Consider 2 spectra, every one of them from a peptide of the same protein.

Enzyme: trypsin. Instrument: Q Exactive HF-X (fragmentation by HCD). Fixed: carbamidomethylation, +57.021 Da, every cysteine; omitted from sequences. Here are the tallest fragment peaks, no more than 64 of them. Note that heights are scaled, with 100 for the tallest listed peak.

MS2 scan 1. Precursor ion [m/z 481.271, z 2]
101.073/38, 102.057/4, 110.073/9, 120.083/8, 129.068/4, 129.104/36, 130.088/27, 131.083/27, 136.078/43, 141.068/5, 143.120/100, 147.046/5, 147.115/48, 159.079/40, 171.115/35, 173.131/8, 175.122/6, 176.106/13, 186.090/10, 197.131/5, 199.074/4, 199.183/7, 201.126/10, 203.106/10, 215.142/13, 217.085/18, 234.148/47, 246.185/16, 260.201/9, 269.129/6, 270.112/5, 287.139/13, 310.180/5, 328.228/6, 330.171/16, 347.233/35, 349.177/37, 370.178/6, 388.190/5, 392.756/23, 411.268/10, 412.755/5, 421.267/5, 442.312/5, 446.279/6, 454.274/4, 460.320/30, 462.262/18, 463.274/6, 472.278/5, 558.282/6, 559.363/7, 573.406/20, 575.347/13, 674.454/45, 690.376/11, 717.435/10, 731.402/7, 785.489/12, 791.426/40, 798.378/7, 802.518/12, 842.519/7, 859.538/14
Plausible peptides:
- AVTDIIN[+0.9840]SK - confident
Fragment annotation:
101.073/38 n/a, 102.057/4 n/a, 110.073/9 n/a, 120.083/8 n/a, 129.068/4 n/a, 129.104/36 y1-H2O, 130.088/27 y1-NH3, 131.083/27 n/a, 136.078/43 n/a, 141.068/5 n/a, 143.120/100 a2, 147.046/5 n/a, 147.115/48 y1, 159.079/40 n/a, 171.115/35 b2, 173.131/8 n/a, 175.122/6 n/a, 176.106/13 n/a, 186.090/10 n/a, 197.131/5 n/a, 199.074/4 n/a, 199.183/7 n/a, 201.126/10 n/a, 203.106/10 n/a, 215.142/13 n/a, 217.085/18 n/a, 234.148/47 y2, 246.185/16 n/a, 260.201/9 n/a, 269.129/6 n/a, 270.112/5 n/a, 287.139/13 n/a, 310.180/5 n/a, 328.228/6 n/a, 330.171/16 internal-TDI, 347.233/35 n/a, 349.177/37 y3, 370.178/6 n/a, 388.190/5 n/a, 392.756/23 n/a, 411.268/10 n/a, 412.755/5 n/a, 421.267/5 n/a, 442.312/5 n/a, 446.279/6 n/a, 454.274/4 n/a, 460.320/30 n/a, 462.262/18 y4, 463.274/6 n/a, 472.278/5 n/a, 558.282/6 n/a, 559.363/7 n/a, 573.406/20 n/a, 575.347/13 y5, 674.454/45 n/a, 690.376/11 y6, 717.435/10 n/a, 731.402/7 n/a, 785.489/12 n/a, 791.426/40 y7, 798.378/7 n/a, 802.518/12 n/a, 842.519/7 n/a, 859.538/14 n/a

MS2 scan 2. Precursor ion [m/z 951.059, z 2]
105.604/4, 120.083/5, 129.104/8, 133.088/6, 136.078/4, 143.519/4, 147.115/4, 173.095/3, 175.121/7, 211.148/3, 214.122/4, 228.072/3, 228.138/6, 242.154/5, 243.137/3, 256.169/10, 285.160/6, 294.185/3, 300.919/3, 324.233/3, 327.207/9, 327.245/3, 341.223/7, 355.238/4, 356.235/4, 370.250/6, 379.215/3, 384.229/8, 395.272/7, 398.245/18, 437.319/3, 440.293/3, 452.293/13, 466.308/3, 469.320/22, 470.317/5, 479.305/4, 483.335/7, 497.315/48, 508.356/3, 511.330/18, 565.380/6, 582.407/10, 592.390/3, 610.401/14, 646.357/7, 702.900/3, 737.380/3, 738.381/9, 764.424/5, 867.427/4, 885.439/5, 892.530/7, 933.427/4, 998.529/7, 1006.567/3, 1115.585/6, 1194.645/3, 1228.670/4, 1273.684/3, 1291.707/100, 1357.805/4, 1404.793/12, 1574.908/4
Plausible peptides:
- GVVAGLIPSTNPTSTVIFK - confident
Fragment annotation:
105.604/4 n/a, 120.083/5 imm F, 129.104/8 a2, 133.088/6 n/a, 136.078/4 n/a, 143.519/4 n/a, 147.115/4 y1, 173.095/3 n/a, 175.121/7 n/a, 211.148/3 internal-IP, 214.122/4 n/a, 228.072/3 n/a, 228.138/6 internal-VAG, 242.154/5 internal-AGL, 243.137/3 n/a, 256.169/10 b3, 285.160/6 n/a, 294.185/3 y2, 300.919/3 n/a, 324.233/3 internal-LIP, 327.207/9 b4, 327.245/3 n/a, 341.223/7 internal-VAGL, 355.238/4 internal-AGLI, 356.235/4 a5, 370.250/6 n/a, 379.215/3 n/a, 384.229/8 b5, 395.272/7 n/a, 398.245/18 n/a, 437.319/3 n/a, 440.293/3 n/a, 452.293/13 n/a, 466.308/3 n/a, 469.320/22 a6, 470.317/5 n/a, 479.305/4 b6-H2O, 483.335/7 n/a, 497.315/48 b6, 508.356/3 n/a, 511.330/18 n/a, 565.380/6 n/a, 582.407/10 a7, 592.390/3 b7-H2O, 610.401/14 b7, 646.357/7 y12^2, 702.900/3 y13^2, 737.380/3 n/a, 738.381/9 n/a, 764.424/5 n/a, 867.427/4 n/a, 885.439/5 n/a, 892.530/7 y8, 933.427/4 n/a, 998.529/7 n/a, 1006.567/3 y9, 1115.585/6 n/a, 1194.645/3 y11, 1228.670/4 n/a, 1273.684/3 n/a, 1291.707/100 y12, 1357.805/4 n/a, 1404.793/12 y13, 1574.908/4 y15

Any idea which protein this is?
Acetaldehyde dehydrogenase (BTBSAS_20015, A0A1D2LUF8, Brochothrix thermosphacta).

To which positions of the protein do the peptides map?
GVVAGLIPSTNPTSTVIFK (107-125), AVTDIINSK (232-240).

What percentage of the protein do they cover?
A total of 28 of 446 residues (6%).